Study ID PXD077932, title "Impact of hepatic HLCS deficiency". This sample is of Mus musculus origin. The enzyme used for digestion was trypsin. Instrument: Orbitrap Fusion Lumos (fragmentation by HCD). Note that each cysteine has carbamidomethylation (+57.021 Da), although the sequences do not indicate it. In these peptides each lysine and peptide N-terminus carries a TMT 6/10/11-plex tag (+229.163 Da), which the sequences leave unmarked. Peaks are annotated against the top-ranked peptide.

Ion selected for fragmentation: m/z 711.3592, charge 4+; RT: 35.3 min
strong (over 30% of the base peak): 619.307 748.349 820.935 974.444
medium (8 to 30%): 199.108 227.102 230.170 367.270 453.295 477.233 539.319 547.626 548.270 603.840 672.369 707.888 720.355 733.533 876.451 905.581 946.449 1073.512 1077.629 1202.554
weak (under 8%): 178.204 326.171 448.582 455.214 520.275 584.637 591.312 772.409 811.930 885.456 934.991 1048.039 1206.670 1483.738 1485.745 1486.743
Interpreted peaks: internal EP-CO 199.108; internal EP 227.102; intact tag 230.170; internal PEV 326.171; y2++ 367.270; y8+++ 448.582; y4++ 453.295; internal EPEV 455.214; b2 477.233; a3 520.275; y6++ 539.319; y11+++ 547.626; b3 548.270; a4 591.312; y7++ 603.840; b4 619.307; y8++ 672.369; y9++ 707.888; a5 720.355; y2 733.533; b5 748.349; y10++ 772.409; y11-H2O++ 811.930; y11++ 820.935; y12-H2O++ 876.451; y12++ 885.456; y4 905.581; y13++ 934.991; a7 946.449; b7 974.444; y15++ 1048.039; b8 1073.512; y6 1077.629; b9 1202.554; y7 1206.670
Proposed peptide: SCAAEPEVEPEAHEGDGDKK
Certainty: very high
Mods: only the fixed ones
Molecular formula: C111[13C]12H195N28[15N]3O43S
Monoisotopic mass: 2841.4059 Da
Mass error: +0.6 ppm
Bonds covered: 14 of 19
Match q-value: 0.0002
Protein match: Hepatoma-derived growth factor (Hdgf, P51859)
Location: 107-126
Species: Mus musculus
Precursor neutral mass: 2841.408 Da
Order not fixed by the main ion series: S1-C2, P6-E7, G15-D16, G17-D18